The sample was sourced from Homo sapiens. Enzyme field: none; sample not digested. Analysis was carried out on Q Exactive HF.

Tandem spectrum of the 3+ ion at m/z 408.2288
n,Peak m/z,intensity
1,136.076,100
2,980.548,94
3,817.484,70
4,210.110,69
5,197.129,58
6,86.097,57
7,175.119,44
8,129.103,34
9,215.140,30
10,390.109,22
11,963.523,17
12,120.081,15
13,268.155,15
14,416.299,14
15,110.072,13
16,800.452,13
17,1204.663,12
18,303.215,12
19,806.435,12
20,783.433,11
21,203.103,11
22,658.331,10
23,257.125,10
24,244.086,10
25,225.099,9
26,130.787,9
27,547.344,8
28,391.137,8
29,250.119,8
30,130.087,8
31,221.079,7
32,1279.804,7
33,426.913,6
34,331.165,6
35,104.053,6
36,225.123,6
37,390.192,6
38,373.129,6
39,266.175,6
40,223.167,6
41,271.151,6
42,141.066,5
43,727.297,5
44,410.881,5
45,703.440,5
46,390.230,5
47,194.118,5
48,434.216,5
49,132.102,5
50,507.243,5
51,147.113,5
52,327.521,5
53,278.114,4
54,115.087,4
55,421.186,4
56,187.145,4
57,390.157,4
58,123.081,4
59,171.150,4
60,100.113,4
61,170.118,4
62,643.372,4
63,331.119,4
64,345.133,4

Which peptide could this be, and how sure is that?
ELYNRMLKR (secure, 99%)

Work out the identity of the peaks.
86.097 -> Imm-L/I, 104.053 -> Imm-M, 136.076 -> Imm-Y, 175.119 -> y1+, 215.140 -> a2+, 225.123 -> b2-H2O+, 250.119 -> YN-CO internal, 271.151 -> NR internal, 278.114 -> YN internal, 303.215 -> y2+, 327.521 -> y7+++, 416.299 -> y3+, 434.216 -> YNR internal, 547.344 -> y4+, 658.331 -> b5-H2O+, 703.440 -> y5+, 800.452 -> y6-NH3+, 817.484 -> y6+, 963.523 -> y7-NH3+, 980.548 -> y7+